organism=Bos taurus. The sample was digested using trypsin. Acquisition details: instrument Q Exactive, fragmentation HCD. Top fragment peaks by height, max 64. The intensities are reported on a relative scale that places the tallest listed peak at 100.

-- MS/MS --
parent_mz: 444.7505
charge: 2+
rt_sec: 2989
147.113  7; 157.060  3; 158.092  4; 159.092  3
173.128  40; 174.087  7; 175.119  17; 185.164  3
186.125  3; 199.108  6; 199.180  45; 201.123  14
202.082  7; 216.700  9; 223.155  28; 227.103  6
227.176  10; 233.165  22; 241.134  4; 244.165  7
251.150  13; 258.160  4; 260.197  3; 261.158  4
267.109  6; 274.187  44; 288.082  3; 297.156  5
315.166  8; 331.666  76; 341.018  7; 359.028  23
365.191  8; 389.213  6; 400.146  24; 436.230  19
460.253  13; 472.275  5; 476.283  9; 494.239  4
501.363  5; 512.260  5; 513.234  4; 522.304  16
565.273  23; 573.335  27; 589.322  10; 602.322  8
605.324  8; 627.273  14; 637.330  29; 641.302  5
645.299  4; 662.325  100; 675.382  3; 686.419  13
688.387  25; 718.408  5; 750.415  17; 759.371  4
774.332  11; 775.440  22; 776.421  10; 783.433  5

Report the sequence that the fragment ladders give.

Since the precursor at m/z 444.7505 has charge 2+, its neutral mass is 887.486 Da.

The y series goes from the C-terminus, and its starting value is water plus a proton (19.018):
y1 175.119: +156.101 = R
y3 436.230: +261.111 = perhaps F + N (order unknown)
y4 565.273: +129.043 = E
y5 662.325: +97.052 = P
Beyond the last y ion, up to the whole peptide (MH+): 226.17 = a gap consistent with L/I + L/I

These singly charged ions give only part of the sequence: <gap 226.17>PE<gap 261.111>R.

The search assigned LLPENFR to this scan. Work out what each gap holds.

- LL: calculated 226.168, observed 226.17
- NF: calculated 261.111, observed 261.111
Whole peptide: calculated 887.487 Da, measured 887.486.

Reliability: 85%
Peaks accounted for:
- y5+, 662.325
- y5++, 331.666
- a2+, 199.180
- y4+, 565.273
- y3+, 436.230
- y1+, 175.119
- b2+, 227.176
- y1-NH3+, 158.092
- y5-NH3+, 645.299